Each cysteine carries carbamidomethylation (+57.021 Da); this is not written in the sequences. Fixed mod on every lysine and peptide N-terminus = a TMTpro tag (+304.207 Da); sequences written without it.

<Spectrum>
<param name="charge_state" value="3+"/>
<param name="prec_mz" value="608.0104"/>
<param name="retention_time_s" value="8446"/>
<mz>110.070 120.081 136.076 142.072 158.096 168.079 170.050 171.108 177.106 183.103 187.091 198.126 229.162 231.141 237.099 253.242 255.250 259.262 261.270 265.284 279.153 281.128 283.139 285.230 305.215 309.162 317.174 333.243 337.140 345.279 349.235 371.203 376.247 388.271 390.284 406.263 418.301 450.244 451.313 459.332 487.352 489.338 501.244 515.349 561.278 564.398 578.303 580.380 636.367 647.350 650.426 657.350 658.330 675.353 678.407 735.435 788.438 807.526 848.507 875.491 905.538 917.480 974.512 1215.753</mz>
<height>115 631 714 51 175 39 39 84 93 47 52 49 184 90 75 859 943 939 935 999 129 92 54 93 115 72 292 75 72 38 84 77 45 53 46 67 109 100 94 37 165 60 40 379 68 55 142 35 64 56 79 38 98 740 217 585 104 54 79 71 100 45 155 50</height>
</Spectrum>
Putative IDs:
1. PLYGLGELPQGFAR (99%)
PTMs: only the fixed ones
Elemental formula: C79[13C]7H133N19[15N]2O22
Monoisotopic mass: 1821.0110 Da
Backbone bonds with an ion: 9 of 13
Measured neutral mass: 1821.009 Da
Termini: one end was not made by the enzyme
Residues the ladder does not order: P1-L2, G11-R14
What each peak is: 450.244 is y4 | 578.303 is y5 | 675.353 is y6 | 788.438 is y7 | 917.480 is y8 | 974.512 is y9 | 515.349 is b2 | 678.407 is b3 | 735.435 is b4 | 848.507 is b5 | 905.538 is b6 | 561.278 is y5-NH3 | 658.330 is y6-NH3 | 487.352 is a2 | 283.139 is int(PQG) | 501.244 is int(PQGFA) | 120.081 is Imm-F | 136.076 is Imm-Y | 305.215 is intact tag

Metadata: Taxonomy: Cricetulus griseus. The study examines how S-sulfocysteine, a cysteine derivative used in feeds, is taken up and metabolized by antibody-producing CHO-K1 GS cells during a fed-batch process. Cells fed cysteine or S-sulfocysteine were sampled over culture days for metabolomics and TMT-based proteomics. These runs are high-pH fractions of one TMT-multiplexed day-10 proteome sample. Conditions of this sample: run type: fraction series; strain: CHO-K1 GS; material: cells; extract: tryptic peptides, high pH reversed-phase fraction; fraction: fraction 4. Enzyme: trypsin. Acquisition was done on timsTOF Pro.